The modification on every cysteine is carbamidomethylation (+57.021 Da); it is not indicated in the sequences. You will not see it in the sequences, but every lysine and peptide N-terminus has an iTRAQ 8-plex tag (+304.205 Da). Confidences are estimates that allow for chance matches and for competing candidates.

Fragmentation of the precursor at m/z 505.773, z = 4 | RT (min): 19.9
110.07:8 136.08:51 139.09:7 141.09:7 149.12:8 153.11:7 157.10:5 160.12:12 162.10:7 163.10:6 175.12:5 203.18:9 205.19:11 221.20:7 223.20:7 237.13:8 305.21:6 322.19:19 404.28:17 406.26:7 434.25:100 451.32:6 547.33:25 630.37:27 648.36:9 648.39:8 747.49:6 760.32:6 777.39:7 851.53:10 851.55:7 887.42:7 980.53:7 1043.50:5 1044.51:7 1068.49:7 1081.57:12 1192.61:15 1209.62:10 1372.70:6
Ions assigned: 451.32 -> y(1) +K, 980.53 -> y(5), 1081.57 -> y(6) +T, 1209.62 -> y(7) +Q, 1372.70 -> y(8) +Y, 434.25 -> b(1) +E, 547.33 -> b(2) +L, 648.39 -> b(3) +T, 1192.61 -> y(7)-NH3, 630.37 -> b(3)-H2O, 406.26 -> a(1), 136.08 -> immonium Y
Putative peptide: ELTYQTEEDRK - 0.99
Modifications: only the fixed ones
Formula: C73[13C]14H142N22[15N]2O30
Share of listed intensity explained: 55%
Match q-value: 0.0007
Measured neutral mass: 2019.063 Da

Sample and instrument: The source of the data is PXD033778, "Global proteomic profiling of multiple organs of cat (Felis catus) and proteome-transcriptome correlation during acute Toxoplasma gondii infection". Derived from Felis catus. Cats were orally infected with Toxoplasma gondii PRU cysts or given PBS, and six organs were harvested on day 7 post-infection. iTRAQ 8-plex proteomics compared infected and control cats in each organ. enzyme=trypsin. Analysis was carried out on TripleTOF 5600.